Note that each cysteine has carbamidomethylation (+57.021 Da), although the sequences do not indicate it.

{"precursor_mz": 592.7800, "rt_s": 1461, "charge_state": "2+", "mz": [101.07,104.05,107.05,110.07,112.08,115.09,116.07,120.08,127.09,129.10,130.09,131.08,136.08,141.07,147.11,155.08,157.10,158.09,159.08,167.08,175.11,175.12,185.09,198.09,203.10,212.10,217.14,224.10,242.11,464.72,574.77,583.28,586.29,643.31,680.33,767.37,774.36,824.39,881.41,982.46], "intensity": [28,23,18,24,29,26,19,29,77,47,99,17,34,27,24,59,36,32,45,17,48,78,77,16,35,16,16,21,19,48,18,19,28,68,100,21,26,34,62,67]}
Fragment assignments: imm. Y at 136.08 | y1-NH3 at 158.09 | a2 at 175.11 | y1 at 175.12 | b2-H2O at 185.09 | b2 at 203.10 | int GSP-H2O at 224.10 | int GSP at 242.11 | y5 at 583.28 | y6 at 680.33 | y7 at 767.37 | y8 at 824.39 | y9 at 881.41 | y10 at 982.46
Potential peptides:
1. TTTGGSPSGTYR, probability 0.99
Formula: C48H77N15O20
Mass error: -1.3 ppm
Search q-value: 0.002
Organism: Brugia malayi
Measured neutral mass: 1183.545 Da

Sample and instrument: organism=Brugia malayi. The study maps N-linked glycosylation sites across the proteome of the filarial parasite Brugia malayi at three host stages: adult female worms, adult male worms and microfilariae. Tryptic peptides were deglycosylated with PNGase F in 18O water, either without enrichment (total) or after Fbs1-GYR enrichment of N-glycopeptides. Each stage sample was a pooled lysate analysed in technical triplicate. Recorded for this sample: material: microfilariae; time: microfilariae; treatment: PNGase F deglycosylation in 18O water; extract: total tryptic peptides (no enrichment). Protease for the digest: trypsin. Acquisition details: instrument Q Exactive, fragmentation HCD.